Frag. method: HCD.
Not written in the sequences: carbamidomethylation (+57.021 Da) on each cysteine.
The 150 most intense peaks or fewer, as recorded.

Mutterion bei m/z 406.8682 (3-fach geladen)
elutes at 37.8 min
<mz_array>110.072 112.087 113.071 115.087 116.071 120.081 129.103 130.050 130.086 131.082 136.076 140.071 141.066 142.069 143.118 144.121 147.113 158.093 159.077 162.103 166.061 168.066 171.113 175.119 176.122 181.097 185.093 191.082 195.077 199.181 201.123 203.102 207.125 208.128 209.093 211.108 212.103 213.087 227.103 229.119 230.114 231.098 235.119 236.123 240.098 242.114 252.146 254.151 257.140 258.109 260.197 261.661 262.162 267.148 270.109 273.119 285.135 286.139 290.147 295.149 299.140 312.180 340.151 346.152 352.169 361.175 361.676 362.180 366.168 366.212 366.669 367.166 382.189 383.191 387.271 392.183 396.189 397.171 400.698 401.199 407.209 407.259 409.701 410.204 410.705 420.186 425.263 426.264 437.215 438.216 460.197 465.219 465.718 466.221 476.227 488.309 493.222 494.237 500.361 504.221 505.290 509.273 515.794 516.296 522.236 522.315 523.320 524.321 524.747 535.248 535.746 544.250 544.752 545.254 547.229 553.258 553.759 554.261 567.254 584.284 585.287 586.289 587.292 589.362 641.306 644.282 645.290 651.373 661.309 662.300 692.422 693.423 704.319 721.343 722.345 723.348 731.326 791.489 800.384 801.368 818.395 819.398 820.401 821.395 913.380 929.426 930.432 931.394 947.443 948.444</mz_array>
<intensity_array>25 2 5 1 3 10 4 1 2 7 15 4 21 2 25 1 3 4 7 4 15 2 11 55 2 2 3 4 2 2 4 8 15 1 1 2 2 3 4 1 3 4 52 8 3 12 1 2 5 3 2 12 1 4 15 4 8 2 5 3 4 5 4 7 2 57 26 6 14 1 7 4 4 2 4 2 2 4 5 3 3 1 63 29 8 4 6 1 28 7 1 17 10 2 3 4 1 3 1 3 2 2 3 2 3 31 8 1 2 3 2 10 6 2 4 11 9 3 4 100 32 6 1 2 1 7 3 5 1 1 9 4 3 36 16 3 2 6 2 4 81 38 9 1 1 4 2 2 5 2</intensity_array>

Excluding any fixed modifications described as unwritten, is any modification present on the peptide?
None.

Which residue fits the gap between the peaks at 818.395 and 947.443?
Observed 129.048, residue mass 129.043, matched to glutamate (E).

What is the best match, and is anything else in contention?
LGTEPHFFDR (confident)

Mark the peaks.
110.072 H immonium | 112.087 R-NH3 immonium | 120.081 F immonium | 131.082 internal GT-CO | 141.066 internal GT-H2O | 142.069 internal GT-H2O isotope | 143.118 a2 | 144.121 a2 isotope | 158.093 y1-NH3 | 159.077 internal GT | 171.113 b2 | 175.119 y1 | 176.122 y1 isotope | 203.102 internal TE-CO | 207.125 internal PH-CO | 208.128 internal PH-CO isotope | 209.093 internal EP-H2O | 213.087 internal TE-H2O | 227.103 internal EP | 231.098 internal TE | 235.119 internal PH | 236.123 internal PH isotope | 254.151 b3-H2O | 257.140 internal HF-CO | 273.119 y2-NH3 | 285.135 internal HF | 286.139 internal HF isotope | 290.147 y2 | 352.169 y5-H2O 2+ | 361.175 y5 2+ | 361.676 y5 2+ isotope | 362.180 y5 2+ 2nd isotope | 382.189 internal PHF | 400.698 y6-H2O 2+ | 401.199 y6-H2O 2+ isotope | 409.701 y6 2+ | 410.204 y6 2+ isotope | 410.705 y6 2+ 2nd isotope | 420.186 y3-NH3 | 437.215 y3 | 438.216 y3 isotope | 465.219 y7-H2O 2+ | 465.718 y7-H2O 2+ isotope | 466.221 y7-H2O 2+ 2nd isotope | 524.747 y8 2+ | 544.250 y9-H2O 2+ | 544.752 y9-H2O 2+ isotope | 545.254 y9-H2O 2+ 2nd isotope | 547.229 internal HFFD | 553.258 y9 2+ | 553.759 y9 2+ isotope | 554.261 y9 2+ 2nd isotope | 567.254 y4-NH3 | 584.284 y4 | 585.287 y4 isotope | 586.289 y4 2nd isotope | 587.292 y4 3rd isotope | 644.282 internal PHFFD | 645.290 internal PHFFD isotope | 704.319 y5-NH3 | 721.343 y5 | 722.345 y5 isotope | 723.348 y5 2nd isotope | 800.384 y6-H2O | 801.368 y6-NH3 | 818.395 y6 | 819.398 y6 isotope | 820.401 y6 2nd isotope | 929.426 y7-H2O | 930.432 y7-H2O isotope | 947.443 y7 | 948.444 y7 isotope